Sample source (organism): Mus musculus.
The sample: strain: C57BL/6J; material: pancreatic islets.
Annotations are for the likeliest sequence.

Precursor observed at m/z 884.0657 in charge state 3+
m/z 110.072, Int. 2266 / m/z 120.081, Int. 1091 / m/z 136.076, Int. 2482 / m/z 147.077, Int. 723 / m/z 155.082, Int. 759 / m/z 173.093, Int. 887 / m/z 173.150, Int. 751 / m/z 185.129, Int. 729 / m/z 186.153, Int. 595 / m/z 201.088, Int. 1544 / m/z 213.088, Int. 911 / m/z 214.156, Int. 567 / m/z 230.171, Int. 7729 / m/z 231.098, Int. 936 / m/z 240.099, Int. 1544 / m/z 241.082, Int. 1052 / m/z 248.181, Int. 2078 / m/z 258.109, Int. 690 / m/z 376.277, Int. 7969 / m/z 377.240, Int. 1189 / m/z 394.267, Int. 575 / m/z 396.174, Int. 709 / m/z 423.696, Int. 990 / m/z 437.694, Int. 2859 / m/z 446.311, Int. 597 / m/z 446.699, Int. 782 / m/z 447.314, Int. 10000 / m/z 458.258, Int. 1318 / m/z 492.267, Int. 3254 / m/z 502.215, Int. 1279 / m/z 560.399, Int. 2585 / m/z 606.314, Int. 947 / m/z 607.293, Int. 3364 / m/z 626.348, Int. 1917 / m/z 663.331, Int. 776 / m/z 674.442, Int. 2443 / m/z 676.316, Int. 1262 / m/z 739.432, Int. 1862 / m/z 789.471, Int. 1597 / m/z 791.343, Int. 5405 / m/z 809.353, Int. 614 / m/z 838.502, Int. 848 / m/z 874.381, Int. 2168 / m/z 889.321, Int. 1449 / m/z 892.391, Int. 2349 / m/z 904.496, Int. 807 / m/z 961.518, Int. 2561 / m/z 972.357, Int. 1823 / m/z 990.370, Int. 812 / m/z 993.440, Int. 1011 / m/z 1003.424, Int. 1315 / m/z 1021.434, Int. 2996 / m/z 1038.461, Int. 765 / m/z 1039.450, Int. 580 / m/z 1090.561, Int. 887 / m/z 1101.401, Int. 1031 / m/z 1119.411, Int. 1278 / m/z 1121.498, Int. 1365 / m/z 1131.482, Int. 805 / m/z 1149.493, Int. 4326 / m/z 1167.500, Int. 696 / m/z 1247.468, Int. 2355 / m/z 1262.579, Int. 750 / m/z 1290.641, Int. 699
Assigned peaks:
* 376.277 = y1 +K[+229.1629]
* 447.314 = y2 +A
* 560.399 = y3 +L
* 674.442 = y4 +N
* 789.471 = y5 +D
* 904.496 = y6 +D
* 961.518 = y7 +G
* 1090.561 = y8 +E
* 1290.641 = y10 +AE
* 377.240 = b1 +[+229.1629]-F
* 492.267 = b2 +D
* 607.293 = b3 +D
* 889.321 = b5 +S[+79.9663]D
* 990.370 = b6 +T
* 1119.411 = b7 +E
* 1247.468 = b8 +Q
* 676.316 = b4-H3PO4
* 791.343 = b5-H3PO4
* 892.391 = b6-H3PO4
* 972.357 = b6-H2O
* 1021.434 = b7-H3PO4
* 1101.401 = b7-H2O
* 1149.493 = b8-H3PO4
* 1262.579 = b9-H3PO4
* 173.093 = int. AE-CO
* 185.129 = int. IA
* 201.088 = int. AE
* 213.088 = int. TE-H2O
* 231.098 = int. TE
* 240.099 = int. EQ-H2O
* 258.109 = int. EQ
* 120.081 = Imm-F
* 230.171 = intact tag
Match: [+229.1629]-FDDS[+79.9663]DTEQIAEEGDDNLAK[+229.1629]
Probability correct: 0.99
Other candidates: none found
Monoisotopic mass: 2649.1737 Da | Error: +0.6 ppm | Matched intensity: 69% | Observed mass: 2649.175 Da